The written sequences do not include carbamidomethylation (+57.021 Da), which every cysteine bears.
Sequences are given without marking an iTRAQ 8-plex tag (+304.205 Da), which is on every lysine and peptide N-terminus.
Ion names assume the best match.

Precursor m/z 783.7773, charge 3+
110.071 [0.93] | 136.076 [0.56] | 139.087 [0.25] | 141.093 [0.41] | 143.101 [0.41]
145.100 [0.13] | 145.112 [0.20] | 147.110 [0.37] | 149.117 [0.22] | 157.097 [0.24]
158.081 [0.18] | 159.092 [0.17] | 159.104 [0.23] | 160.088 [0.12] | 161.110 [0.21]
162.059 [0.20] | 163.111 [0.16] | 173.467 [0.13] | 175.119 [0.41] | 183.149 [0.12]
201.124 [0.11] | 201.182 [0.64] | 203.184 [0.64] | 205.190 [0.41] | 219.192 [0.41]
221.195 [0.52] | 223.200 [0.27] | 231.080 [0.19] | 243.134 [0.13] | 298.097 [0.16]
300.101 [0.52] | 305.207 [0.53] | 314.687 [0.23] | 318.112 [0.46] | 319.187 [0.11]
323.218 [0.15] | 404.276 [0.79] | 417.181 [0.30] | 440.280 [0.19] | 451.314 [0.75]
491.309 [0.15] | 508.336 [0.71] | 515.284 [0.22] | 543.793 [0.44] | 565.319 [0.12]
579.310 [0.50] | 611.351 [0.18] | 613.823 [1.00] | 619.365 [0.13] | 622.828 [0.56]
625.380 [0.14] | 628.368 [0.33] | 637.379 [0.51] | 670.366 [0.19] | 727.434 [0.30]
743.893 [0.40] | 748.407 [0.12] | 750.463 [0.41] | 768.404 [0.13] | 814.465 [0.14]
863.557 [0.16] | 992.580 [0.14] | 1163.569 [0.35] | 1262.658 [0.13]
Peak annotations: 451.314 [y1 +K]; 508.336 [y2 +G]; 637.379 [y3 +E]; 319.187 [y3++]; 750.463 [y4 +L]; 863.557 [y5 +L]; 992.580 [y6 +E]; 404.276 [b1 +V]; 491.309 [b2 +S]; 628.368 [b3 +H]; 314.687 [b3++]; 727.434 [b4 +V]; 814.465 [b5 +S]; 515.284 [b8++ +TGG]; 543.793 [b9++ +G]; 579.310 [b10++ +A]; 622.828 [b11++ +S]; 743.893 [b13++ +LE]; 619.365 [y3-H2O]; 613.823 [b11-H2O++]; 670.366 [b12-H2O++]; 201.124 [int. SL]; 243.134 [int. LE]; 110.071 [immonium H]
Best candidate: VSHVSTGGGASLELLEGK (99%)
Mods: only the fixed ones
Intensity explained: 45%
Cleavages seen: 15 of 17
Residues whose order the peaks leave open: T6-G8

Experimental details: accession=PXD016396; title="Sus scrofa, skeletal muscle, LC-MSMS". Sample: Sus scrofa domesticus. The sample: run type: fraction series; strain: Duroc x Landrace x Large White crossbred; material: longissimus dorsi skeletal muscle; multiplexed diets: control (1.31% lysine), lysine deficiency (0.83% lysine), lysine rescue, pooled reference; fraction: 14. The digestion used trypsin. The peptide ions were fragmented by HCD; the mass spectrometer was Orbitrap Fusion.